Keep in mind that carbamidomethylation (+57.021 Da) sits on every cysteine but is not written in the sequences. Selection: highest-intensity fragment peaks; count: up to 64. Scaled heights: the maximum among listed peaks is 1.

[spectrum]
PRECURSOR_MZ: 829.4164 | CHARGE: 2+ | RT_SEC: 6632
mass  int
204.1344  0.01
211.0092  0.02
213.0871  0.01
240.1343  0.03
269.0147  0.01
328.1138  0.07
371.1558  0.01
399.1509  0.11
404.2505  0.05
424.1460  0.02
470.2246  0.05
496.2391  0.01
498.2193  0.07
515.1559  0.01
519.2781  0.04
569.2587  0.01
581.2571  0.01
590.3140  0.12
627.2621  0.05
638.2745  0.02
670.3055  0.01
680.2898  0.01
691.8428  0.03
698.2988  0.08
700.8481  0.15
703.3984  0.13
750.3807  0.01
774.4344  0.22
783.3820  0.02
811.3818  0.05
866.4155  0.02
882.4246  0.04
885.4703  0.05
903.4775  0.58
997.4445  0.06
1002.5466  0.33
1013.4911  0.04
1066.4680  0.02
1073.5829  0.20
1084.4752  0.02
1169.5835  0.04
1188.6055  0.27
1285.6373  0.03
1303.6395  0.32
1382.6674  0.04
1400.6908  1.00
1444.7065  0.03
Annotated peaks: {"204.1344": "y2", "213.0871": "internal PD", "240.1343": "b3-H2O", "328.1138": "internal PDD", "399.1509": "internal PDDA", "404.2505": "y4", "470.2246": "b5", "498.2193": "internal PDDAV", "519.2781": "y5", "590.3140": "y6", "627.2621": "internal PDDAVE", "638.2745": "b7-H2O", "691.8428": "y14-H2O 2+", "700.8481": "y14 2+", "703.3984": "y7", "750.3807": "y15 2+", "774.4344": "y8", "885.4703": "y9-H2O", "903.4775": "y9", "1002.5466": "y10", "1073.5829": "y11", "1188.6055": "y12", "1285.6373": "y13-H2O", "1303.6395": "y13", "1382.6674": "y14-H2O", "1400.6908": "y14"}
Peptide: GTVPDDAVEALADSLGK
Assignment confidence: 0.99
Other contenders: nothing close
PTMs: none
Elemental formula: C70H116N18O28
Calculated mass: 1656.8206 Da
Mass error: -1.4 ppm
Explained intensity: 88%
Bonds covered: 13 of 16
Observed mass: 1656.818 Da
Residues the ladder does not order: G1-T2, S14-L15, G16-K17

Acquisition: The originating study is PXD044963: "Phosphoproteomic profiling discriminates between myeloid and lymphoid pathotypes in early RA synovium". The sample originates from Homo sapiens. The protease here was trypsin. Note that the instrument was Q Exactive.